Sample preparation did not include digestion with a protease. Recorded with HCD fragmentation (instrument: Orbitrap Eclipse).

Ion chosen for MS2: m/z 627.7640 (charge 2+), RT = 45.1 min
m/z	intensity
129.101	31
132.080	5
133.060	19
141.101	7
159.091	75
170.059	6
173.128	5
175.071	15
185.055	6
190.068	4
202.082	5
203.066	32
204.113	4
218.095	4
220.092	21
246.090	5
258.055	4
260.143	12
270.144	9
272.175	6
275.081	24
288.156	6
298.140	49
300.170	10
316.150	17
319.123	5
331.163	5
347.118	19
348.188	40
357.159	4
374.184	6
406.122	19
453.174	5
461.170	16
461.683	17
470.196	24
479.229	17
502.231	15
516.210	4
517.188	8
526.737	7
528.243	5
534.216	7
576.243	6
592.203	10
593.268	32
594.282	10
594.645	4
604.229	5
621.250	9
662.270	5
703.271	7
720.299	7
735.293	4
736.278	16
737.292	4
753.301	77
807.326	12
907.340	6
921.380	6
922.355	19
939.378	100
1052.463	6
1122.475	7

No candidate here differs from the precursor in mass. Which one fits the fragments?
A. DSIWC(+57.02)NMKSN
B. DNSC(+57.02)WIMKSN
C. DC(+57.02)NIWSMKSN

DSIWC(+57.02)NMKSN, choice A. Ion types: b and y; matched: 16 for A, 6 for B and 6 for C.

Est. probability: 99%
Labelled peaks: y7+ 939.378; y6+ 753.301; imm. W 159.091; b3-H2O+ 298.140; y3+ 348.188; y5+ 593.268; b2+ 203.066; y7++ 470.196; C(+57.02)N internal 275.081; y2+ 220.092; WC(+57.02) internal 347.118; C(+57.02)NM internal 406.122; y7-NH3+ 922.355; y1+ 133.060; y7-NH3++ 461.683; y4+ 479.229; b3+ 316.150; y6-NH3+ 736.278; b4+ 502.231; a2+ 175.071; MK internal 260.143; WC(+57.02)NM internal 592.203; IW internal 300.170; C(+57.02)NMK internal 534.216; b9+ 1122.475; y8++ 526.737; y5-NH3+ 576.243; IW-CO internal 272.175; y8+ 1052.463; b2-H2O+ 185.055; b7+ 907.340; NMK internal 374.184; a3+ 288.156; y7-H2O+ 921.380; y3-NH3+ 331.163; WC(+57.02)-CO internal 319.123; NM internal 246.090; y2-H2O+ 202.082; b5+ 662.270; NM-CO internal 218.095; y6-H2O+ 735.293